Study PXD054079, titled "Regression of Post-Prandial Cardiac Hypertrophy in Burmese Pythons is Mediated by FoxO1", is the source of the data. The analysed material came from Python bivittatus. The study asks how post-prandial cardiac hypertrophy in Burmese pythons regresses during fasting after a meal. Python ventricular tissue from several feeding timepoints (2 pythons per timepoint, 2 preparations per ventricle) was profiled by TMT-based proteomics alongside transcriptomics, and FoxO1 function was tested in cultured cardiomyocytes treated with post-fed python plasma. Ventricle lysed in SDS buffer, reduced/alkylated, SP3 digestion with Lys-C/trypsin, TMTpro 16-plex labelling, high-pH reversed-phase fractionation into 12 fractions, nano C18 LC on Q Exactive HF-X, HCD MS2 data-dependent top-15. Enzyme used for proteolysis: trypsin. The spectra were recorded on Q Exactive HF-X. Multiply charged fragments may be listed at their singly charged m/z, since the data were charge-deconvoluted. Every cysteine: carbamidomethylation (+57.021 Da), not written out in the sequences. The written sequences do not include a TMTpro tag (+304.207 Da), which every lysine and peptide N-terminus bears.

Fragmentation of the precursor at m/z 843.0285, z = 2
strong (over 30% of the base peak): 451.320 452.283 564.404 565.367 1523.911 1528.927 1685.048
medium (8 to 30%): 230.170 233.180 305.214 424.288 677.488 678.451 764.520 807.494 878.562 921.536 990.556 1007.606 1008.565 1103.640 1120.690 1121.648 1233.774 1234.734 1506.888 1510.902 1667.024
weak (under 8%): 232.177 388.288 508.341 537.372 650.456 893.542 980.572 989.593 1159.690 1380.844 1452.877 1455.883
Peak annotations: y1 +K at 451.320; y2 +L at 564.404; y3 +I at 677.488; y4 +S at 764.520; y5 +N at 878.562; y6 +E at 1007.606; y7 +I at 1120.690; y8 +L at 1233.774; b1 +F at 452.283; b2 +L at 565.367; b3 +I at 678.451; b4 +E at 807.494; b5 +N at 921.536; b6 +S at 1008.565; b7 +I at 1121.648; b8 +L at 1234.734; y6-H2O at 989.593; b6-H2O at 990.556; b7-H2O at 1103.640; a1 at 424.288; a2 at 537.372; a3 at 650.456; a5 at 893.542; a6 at 980.572; precursor at 1685.048; intact tag at 305.214
Proposed peptides:
1. FLIENSILK 99%
Modified residues: only the fixed ones
Molecular formula: C67[13C]14H135N13[15N]4O20
Monoisotopic mass: 1684.0420 Da
Bonds covered: 8 of 8
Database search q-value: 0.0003
From protein: Geranylgeranyl transferase type-2 subunit alpha (RABGGTA, A0A9F2RCT5)
Location: 427-435